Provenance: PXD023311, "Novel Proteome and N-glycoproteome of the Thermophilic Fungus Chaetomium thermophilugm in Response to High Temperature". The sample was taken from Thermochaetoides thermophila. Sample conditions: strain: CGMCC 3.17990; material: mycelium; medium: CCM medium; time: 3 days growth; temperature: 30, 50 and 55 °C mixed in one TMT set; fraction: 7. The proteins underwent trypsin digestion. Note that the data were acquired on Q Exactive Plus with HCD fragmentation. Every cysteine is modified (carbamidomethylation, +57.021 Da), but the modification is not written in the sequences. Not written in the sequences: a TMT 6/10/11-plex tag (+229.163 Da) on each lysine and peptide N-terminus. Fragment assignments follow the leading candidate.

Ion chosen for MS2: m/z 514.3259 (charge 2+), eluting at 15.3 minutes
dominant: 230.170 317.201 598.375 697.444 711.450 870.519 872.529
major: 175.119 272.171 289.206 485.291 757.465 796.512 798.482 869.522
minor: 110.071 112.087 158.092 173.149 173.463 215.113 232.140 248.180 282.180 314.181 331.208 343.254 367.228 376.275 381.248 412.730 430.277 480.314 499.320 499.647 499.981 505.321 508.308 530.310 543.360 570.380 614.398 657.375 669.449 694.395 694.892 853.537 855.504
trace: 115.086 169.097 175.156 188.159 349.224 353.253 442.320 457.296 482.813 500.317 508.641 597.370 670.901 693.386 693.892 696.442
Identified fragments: {"y1 +R": 175.119, "y2 +G": 232.140, "y3 +V": 331.208, "y4 +V": 430.277, "y5 +L": 543.360, "y6 +A": 614.398, "y7 +P": 711.450, "b1 +S": 317.201, "b3 +PA": 485.291, "b4 +L": 598.375, "b5 +V": 697.444, "b6 +V": 796.512, "b7 +G": 853.537, "y1-NH3": 158.092, "y2-NH3": 215.113, "y3-NH3": 314.181, "y6-NH3": 597.370, "a1": 289.206, "a3": 457.296, "a4": 570.380, "a5": 669.449, "precursor-H2O^2": 505.321, "int. PA": 169.097, "int. PAL": 282.180, "int. PALV": 381.248, "int. PALVV": 480.314, "immonium R-NH3": 112.087, "whole tag": 230.170}
Interpretation: SPALVVGR (0.99)
Modifications: only the fixed ones | Theoretical neutral mass: 1026.6389 Da | Intensity explained: 59% | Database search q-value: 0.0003 | Order taken from the database: none